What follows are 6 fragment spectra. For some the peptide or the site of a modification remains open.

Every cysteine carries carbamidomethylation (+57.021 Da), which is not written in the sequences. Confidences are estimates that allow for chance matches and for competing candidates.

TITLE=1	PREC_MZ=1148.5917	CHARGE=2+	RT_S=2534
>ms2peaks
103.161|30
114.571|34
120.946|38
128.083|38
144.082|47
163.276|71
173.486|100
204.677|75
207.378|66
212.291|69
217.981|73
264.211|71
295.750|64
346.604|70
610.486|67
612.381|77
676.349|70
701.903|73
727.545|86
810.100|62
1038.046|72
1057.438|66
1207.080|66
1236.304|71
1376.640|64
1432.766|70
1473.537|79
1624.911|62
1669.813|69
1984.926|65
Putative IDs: not identified

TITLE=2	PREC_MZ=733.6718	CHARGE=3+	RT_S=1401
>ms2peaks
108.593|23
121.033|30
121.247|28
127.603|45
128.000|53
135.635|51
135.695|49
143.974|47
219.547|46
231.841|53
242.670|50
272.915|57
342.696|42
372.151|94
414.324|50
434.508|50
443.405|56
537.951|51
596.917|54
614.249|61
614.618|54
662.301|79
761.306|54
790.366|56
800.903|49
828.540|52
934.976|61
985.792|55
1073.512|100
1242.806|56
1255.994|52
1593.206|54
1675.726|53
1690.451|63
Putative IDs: {"GDAGAP[Oxidation]GAP[Oxidation]GSQGAP[Oxidation]GLQGMP[Oxidation]GER": "35%", "GDAGAP[Oxidation]GAP[Oxidation]GSQGAP[Oxidation]GLQGM[Oxidation]PGER": "5%", "anything else": "60%"}
Same sequence; the site is what is uncertain.
Peaks accounted for for the first candidate: 662.30 y6; 790.37 y7; 1073.51 y10; 372.15 b5

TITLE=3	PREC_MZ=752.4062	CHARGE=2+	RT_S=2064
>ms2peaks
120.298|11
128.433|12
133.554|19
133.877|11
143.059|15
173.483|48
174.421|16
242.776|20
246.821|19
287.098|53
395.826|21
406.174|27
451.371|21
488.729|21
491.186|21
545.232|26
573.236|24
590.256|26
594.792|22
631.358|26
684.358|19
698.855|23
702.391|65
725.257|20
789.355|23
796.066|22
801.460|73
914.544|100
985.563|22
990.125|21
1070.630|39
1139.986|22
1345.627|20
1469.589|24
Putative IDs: {"NGS[Formyl]FGVLVATNVAAR": "45%", "[Formyl]-NGSFGVLVATNVAAR": "40%", "anything else": "15%"}
Same sequence; the site is what is uncertain.
Peaks accounted for for the first candidate: 631.36 y6; 702.39 y7; 801.46 y8; 914.54 y9; 1070.63 y11; 287.10 b3; 491.19 b5; 590.26 b6; 573.24 b6-NH3

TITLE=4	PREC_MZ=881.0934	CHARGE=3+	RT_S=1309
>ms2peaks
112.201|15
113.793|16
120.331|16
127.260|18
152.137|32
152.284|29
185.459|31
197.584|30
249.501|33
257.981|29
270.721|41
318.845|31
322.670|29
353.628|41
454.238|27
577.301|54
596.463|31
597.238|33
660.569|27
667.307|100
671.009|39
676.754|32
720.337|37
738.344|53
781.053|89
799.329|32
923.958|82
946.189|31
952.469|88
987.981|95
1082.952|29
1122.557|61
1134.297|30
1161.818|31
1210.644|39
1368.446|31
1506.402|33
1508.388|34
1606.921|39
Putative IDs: {"GEGGPP[Oxidation]GVAGPP[Oxidation]GGSGPAGP[Oxidation]P[Oxidation]GPQGVKGER": "15%", "GEGGPP[Oxidation]GVAGPP[Oxidation]GGSGPAGPP[Oxidation]GP[Oxidation]QGVKGER": "15%", "anything else": "70%"}
Same sequence; the site is what is uncertain.
Peaks accounted for for the first candidate: 577.30 y11++; 923.96 y20++; 952.47 y21++; 987.98 y22++; 1122.56 y25++; 667.31 b8; 738.34 b9; 720.34 b9-H2O

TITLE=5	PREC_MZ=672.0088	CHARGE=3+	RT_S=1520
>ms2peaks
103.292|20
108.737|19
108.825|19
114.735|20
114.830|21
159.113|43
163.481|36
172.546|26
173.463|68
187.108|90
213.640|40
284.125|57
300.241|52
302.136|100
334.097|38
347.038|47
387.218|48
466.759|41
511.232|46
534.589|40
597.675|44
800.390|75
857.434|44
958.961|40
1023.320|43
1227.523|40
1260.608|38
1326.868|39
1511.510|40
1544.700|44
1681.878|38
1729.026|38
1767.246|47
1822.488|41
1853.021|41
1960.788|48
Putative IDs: {"SVARQVCEQLIQSHMAR at M+1": "20%", "SRGQPTDAASSVADGIQTPR": "20%", "SVARQVCEQLIQ[Deamidated]SHMAR": "5%", "anything else": "55%"}
Peaks accounted for for the first candidate: 800.39 y13++; 187.11 b2; 159.11 a2

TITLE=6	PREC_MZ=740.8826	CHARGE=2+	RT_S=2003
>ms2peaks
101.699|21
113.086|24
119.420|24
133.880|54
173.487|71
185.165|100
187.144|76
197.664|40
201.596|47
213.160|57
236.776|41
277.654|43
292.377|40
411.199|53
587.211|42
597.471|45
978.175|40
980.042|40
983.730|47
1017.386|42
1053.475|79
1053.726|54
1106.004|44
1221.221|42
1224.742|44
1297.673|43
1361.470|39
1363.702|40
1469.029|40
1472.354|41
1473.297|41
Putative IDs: {"LVTLMTSTQAVCR at M+1": "35%", "anything else": "65%"}
Peaks accounted for: 411.20 y7++; 1053.48 y9; 213.16 b2; 185.17 a2

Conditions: The proteins underwent trypsin digestion. Mass spectrometer Orbitrap Fusion, fragmentation HCD.